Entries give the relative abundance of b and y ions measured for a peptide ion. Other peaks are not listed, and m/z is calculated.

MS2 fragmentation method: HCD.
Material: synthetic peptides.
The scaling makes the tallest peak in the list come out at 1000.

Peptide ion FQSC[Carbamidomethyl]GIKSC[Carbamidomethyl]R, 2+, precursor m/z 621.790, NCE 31
175.119  111 "y1"; 276.134  340 "b2"; 335.150  35 "y2"
363.166  53 "b3"; 422.182  219 "y3"; 440.710  109 "y7(2+)"
484.226  384 "y8(2+)"; 548.255  225 "y9(2+)"; 550.277  245 "y4"
720.382  232 "y6"; 880.413  312 "y7"; 967.445  1000 "y8"

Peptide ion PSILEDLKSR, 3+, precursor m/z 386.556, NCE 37
175.119  476 "y1"; 185.092  426 "b2"; 195.627  47 "y3(2+)"
252.169  237 "y4(2+)"; 262.151  871 "y2"; 298.176  265 "b3"
309.682  52 "y5(2+)"; 374.203  69 "y6(2+)"; 390.246  1000 "y3"
411.260  53 "b4"; 430.745  96 "y7(2+)"; 503.330  884 "y4"
540.303  17 "b5"; 618.357  673 "y5"; 655.330  17 "b6"
747.400  773 "y6"; 860.484  770 "y7"

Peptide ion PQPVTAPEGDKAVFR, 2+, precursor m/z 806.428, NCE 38
175.119  152 "y1"; 226.119  765 "b2"; 322.187  68 "y2"
323.171  29 "b3"; 421.256  42 "y3"; 422.240  60 "b4"
461.243  26 "y8(2+)"; 492.293  73 "y4"; 509.769  281 "y9(2+)"
545.288  57 "y10(2+)"; 595.812  56 "y11(2+)"; 596.304  21 "b12(2+)"
620.388  607 "y5"; 693.872  62 "y13(2+)"; 792.436  241 "y7"
921.479  48 "y8"; 1018.532  1000 "y9"; 1089.569  288 "y10"
1190.616  429 "y11"; 1191.600  215 "b12"; 1289.685  95 "y12"
1290.669  57 "b13"; 1386.738  788 "y13"